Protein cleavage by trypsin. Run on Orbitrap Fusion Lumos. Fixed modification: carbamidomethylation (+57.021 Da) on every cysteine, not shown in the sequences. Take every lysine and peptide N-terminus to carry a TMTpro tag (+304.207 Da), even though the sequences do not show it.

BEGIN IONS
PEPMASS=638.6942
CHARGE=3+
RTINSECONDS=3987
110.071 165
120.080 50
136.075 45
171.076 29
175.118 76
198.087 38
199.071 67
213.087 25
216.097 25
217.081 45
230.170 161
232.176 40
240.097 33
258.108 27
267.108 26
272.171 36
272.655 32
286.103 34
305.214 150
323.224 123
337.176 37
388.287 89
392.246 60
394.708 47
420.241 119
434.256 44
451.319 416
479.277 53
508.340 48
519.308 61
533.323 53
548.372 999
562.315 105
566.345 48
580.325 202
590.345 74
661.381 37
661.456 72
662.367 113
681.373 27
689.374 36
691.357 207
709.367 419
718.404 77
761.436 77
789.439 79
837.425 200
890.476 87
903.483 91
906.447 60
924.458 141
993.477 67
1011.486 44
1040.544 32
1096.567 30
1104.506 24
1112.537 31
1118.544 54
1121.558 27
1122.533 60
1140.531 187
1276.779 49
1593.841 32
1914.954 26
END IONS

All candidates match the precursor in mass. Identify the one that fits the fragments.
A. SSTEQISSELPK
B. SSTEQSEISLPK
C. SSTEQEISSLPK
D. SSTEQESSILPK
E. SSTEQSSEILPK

SSTEQSSEILPK, listed as E.

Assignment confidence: 99%
Assignments: {"y(2)+": 548.372, "b(4)+": 709.367, "y(1)+": 451.319, "b(4)-H2O+": 691.357, "b(3)+": 580.325, "b(5)+": 837.425, "b(8)+": 1140.531, "cleaved tag": 305.214, "b(6)+": 924.458, "b(3)-H2O+": 562.315, "y(10)++": 718.404, "y(3)+": 661.456, "b(7)-H2O+": 993.477, "internal SE-H2O": 199.071, "b(6)-H2O+": 906.447, "b(1)+": 392.246, "b(2)+": 479.277, "internal SE": 217.081, "b(7)+": 1011.486, "internal QS-H2O": 198.087, "internal EQ-H2O": 240.097, "a(8)+": 1112.537, "a(4)+": 681.373, "internal EQ": 258.108, "internal QS": 216.097}